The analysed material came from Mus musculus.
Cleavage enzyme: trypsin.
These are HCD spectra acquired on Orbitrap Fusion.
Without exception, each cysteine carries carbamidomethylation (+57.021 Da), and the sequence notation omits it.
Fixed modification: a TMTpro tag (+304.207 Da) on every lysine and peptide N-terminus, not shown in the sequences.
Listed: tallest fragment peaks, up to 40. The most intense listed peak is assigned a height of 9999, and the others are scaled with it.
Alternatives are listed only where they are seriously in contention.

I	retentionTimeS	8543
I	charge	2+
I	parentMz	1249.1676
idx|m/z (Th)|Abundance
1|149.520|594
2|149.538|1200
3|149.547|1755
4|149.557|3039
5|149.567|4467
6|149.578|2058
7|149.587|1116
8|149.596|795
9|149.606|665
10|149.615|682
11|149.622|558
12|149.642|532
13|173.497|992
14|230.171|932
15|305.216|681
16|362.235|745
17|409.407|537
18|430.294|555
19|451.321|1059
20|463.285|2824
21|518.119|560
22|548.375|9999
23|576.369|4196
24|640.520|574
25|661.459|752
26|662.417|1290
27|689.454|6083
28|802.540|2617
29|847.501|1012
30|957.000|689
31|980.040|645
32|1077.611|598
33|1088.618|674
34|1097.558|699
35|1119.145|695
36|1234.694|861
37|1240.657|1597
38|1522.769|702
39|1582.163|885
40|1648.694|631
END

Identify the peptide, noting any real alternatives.
GTILISSEEGETEANNPK (99%)

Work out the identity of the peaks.
tag ion (305.216), b1 (362.235), y1 (451.321), b2 (463.285), y2 (548.375), b3 (576.369), a4 (661.459), y3 (662.417), b4 (689.454), b5 (802.540), y5 (847.501), b9 (1234.694), precursor-NH3++ (1240.657)